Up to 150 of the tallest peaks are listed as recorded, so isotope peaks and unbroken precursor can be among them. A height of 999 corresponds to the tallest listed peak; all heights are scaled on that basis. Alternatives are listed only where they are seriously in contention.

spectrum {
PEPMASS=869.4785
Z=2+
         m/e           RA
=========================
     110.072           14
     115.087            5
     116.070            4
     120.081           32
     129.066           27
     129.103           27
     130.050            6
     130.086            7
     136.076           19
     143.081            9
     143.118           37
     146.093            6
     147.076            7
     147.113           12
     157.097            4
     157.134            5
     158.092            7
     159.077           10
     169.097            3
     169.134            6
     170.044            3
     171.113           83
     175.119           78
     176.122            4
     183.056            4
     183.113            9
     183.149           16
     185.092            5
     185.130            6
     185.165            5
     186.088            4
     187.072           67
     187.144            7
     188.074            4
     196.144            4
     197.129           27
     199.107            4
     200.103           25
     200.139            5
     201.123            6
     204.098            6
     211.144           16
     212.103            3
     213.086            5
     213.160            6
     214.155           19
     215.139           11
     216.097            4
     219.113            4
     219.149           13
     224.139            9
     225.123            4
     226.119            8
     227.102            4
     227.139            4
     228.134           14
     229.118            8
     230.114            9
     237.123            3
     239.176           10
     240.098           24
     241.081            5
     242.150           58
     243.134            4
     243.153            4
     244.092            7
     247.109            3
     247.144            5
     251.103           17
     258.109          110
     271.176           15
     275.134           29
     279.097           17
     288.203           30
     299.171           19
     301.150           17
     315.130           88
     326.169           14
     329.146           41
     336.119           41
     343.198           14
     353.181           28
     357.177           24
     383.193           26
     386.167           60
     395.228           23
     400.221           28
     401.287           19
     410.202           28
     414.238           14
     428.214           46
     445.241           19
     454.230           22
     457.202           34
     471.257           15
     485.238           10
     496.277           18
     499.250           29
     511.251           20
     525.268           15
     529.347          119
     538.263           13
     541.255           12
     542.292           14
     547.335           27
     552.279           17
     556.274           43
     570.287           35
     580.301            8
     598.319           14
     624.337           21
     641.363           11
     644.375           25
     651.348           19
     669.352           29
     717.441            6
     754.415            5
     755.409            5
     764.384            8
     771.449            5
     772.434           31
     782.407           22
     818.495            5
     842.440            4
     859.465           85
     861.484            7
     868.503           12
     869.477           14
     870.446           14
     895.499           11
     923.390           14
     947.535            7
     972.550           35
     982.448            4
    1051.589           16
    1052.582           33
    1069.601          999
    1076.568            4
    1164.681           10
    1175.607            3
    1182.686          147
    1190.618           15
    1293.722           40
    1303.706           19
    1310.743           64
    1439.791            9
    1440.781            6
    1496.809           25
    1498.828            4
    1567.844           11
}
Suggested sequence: VAAGEQLPLSQDQIIR 0.99
Calculated monoisotopic mass: 1736.9421 Da
Matched intensity: 73%
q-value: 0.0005
Precursor neutral mass: 1736.942 Da
Fragment ions: 175.119 [y1], 288.203 [y2], 401.287 [y3], 529.347 [y4], 644.375 [y5], 772.434 [y6], 859.465 [y7], 972.550 [y8], 1069.601 [y9], 1182.686 [y10], 1310.743 [y11], 1439.791 [y12], 1496.809 [y13], 1567.844 [y14], 171.113 [b2], 242.150 [b3], 299.171 [b4], 428.214 [b5], 556.274 [b6], 669.352 [b7], 158.092 [y1-NH3], 271.176 [y2-NH3], 754.415 [y6-H2O], 755.409 [y6-NH3], 842.440 [y7-NH3], 1051.589 [y9-H2O], 1052.582 [y9-NH3], 1164.681 [y10-H2O], 1293.722 [y11-NH3], 224.139 [b3-H2O], 410.202 [b5-H2O], 538.263 [b6-H2O], 651.348 [b7-H2O], 861.484 [b9-H2O], 1076.568 [b11-H2O], 143.118 [a2], 214.155 [a3], 400.221 [a5], 641.363 [a7], 869.477 [precursor^2+], 115.087 [int AA-CO], 129.066 [int AG], 143.081 [int AA], 159.077 [int GE-CO], 183.113 [int LS-H2O], 183.149 [int LP-CO], 187.072 [int GE], 200.103 [int AAG], 201.123 [int LS], 211.144 [int LP], 216.097 [int SQ], 230.114 [int EQ-CO], 240.098 [int EQ-H2O], 244.092 [int QD], 258.109 [int EQ], 315.130 [int GEQ], 329.146 [int AAGE], 357.177 [int DQI], 386.167 [int AGEQ], 485.238 [int QDQI], 176.122 [y1 isotope], 188.074 [int GE isotope], 243.153 [b3 isotope]

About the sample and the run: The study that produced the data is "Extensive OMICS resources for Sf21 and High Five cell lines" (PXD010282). Species listed for the study: Spodoptera frugiperda and Trichoplusia ni. Experimental condition: strain: Sf21; material: cells; extract: tryptic peptides, high pH reversed-phase prefractionated; method: MaxQuant Andromeda peak list, HCD FTMS. The peptides come from proteins digested with trypsin. These are deconvoluted peaks, so an ion of higher charge, the precursor included, can appear at its 1+ m/z.